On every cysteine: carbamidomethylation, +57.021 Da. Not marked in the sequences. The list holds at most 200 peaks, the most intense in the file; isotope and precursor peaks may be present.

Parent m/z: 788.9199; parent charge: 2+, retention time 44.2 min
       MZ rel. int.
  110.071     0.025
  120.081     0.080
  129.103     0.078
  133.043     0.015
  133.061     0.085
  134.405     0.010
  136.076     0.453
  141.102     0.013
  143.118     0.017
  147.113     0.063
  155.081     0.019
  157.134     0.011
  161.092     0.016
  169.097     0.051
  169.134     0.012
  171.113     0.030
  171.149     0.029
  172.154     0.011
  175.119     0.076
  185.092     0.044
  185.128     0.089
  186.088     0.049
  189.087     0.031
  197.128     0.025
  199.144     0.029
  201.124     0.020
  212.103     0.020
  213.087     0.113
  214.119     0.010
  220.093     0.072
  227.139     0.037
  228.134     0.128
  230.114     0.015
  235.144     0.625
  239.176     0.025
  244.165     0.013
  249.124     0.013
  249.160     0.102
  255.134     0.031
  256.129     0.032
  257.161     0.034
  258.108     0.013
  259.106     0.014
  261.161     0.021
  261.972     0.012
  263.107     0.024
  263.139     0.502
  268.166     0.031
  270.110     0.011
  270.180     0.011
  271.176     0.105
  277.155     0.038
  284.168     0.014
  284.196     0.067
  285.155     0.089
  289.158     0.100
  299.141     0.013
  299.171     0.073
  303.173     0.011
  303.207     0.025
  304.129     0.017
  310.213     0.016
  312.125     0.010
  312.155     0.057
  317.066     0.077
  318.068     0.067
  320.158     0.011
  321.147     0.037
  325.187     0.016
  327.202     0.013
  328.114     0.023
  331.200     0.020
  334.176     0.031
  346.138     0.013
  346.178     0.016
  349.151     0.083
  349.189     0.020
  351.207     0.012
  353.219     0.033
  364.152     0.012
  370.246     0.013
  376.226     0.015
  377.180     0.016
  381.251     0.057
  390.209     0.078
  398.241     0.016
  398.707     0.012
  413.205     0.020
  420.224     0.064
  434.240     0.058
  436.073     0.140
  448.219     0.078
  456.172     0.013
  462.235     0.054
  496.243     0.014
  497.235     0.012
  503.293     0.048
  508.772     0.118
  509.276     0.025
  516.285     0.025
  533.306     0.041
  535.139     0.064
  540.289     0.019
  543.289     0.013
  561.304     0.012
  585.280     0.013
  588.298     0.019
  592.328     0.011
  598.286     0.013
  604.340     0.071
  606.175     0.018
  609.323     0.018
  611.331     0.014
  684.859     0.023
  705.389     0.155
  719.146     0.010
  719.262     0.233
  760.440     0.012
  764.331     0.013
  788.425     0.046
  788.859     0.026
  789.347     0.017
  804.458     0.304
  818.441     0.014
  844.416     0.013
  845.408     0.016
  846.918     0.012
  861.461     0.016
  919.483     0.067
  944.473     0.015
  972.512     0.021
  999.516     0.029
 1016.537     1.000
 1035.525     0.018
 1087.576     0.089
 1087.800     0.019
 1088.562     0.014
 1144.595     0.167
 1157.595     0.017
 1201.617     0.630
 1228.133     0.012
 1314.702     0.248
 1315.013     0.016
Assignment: VYIGGAPDVTTLTGGR
Confidence: 99%
Also possible: none in contention
Calculated mass: 1575.8257 Da; Mass error: -0.3 ppm; From protein: Basement membrane-specific heparan sulfate proteoglycan core protein (A0A8C0RWF7); Protein's organism: Canis lupus; Stretches of unproven order: V1-Y2
Labelled peaks: 175.119 y1, 289.158 y3, 390.209 y4, 503.293 y5, 604.340 y6, 705.389 y7, 804.458 y8, 919.483 y9, 1016.537 y10, 508.772 y10²⁺, 1087.576 y11, 1144.595 y12, 1201.617 y13, 1314.702 y14, 263.139 b2, 376.226 b3, 561.304 b6, 999.516 y10-NH3, 543.289 b6-H2O, 235.144 a2, 533.306 a6, 141.102 internal AP-CO, 143.118 internal IG-CO, 169.097 internal AP, 171.113 internal IG, 185.092 internal PD-CO, 186.088 internal GGA, 201.124 internal VT, 213.087 internal PD, 228.134 internal IGG, 249.160 internal YI-CO, 277.155 internal YI, 299.171 internal IGGA, 312.155 internal PDV, 334.176 internal YIG, 413.205 internal PDVT, 136.076 imm(Y), 509.276 y10²⁺+i

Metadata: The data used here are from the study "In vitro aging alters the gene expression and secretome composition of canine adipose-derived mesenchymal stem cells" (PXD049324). In terms of species, the sample is from Canis lupus familiaris. Recorded for this sample: strain: adipose-derived mesenchymal stem cells; material: secretome (conditioned culture medium); health: healthy donor; medium: serum-free DMEM low glucose, 48 h; extract: TCA/deoxycholate protein precipitation, trypsin digest. The proteins underwent trypsin digestion. Measured on Q Exactive Plus.